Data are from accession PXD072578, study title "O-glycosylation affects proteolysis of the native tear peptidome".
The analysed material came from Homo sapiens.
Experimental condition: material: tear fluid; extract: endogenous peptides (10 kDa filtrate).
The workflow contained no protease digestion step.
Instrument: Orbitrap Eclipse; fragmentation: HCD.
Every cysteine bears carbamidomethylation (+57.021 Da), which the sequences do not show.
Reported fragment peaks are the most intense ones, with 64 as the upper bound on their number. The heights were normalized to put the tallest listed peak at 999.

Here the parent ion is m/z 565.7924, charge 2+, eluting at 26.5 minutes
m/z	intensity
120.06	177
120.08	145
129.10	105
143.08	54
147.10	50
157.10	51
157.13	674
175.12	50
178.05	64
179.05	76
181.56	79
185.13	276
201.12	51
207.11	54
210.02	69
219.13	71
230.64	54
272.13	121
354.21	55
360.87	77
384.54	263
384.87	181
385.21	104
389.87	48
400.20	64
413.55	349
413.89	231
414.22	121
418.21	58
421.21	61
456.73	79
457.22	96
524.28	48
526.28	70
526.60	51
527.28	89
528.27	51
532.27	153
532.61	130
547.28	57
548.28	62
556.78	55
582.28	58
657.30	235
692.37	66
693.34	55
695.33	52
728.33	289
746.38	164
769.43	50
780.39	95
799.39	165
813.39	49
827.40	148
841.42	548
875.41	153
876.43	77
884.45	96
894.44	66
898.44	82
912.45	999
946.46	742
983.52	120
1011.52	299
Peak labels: 120.06 -> y1; 157.13 -> a2; 185.13 -> b2; 201.12 -> y2-H2O; 219.13 -> y2; 385.21 -> b4; 421.21 -> b8(2+); 456.73 -> b9(2+); 556.78 -> precursor-H2O(2+); 746.38 -> y7; 841.42 -> b8; 875.41 -> y8; 894.44 -> b9-H2O; 912.45 -> b9; 946.46 -> y9; 983.52 -> a10; 1011.52 -> b10
Proposed sequence: AIAENRADAVT, probability 99%
Molecular formula: C46H79N15O18
Error: -2.2 ppm
Matched intensity: 49%
Bonds covered: 6 of 10
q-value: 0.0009
Neutral mass: 1129.570 Da
Residues the ladder does not order: A1-I2, N5-D8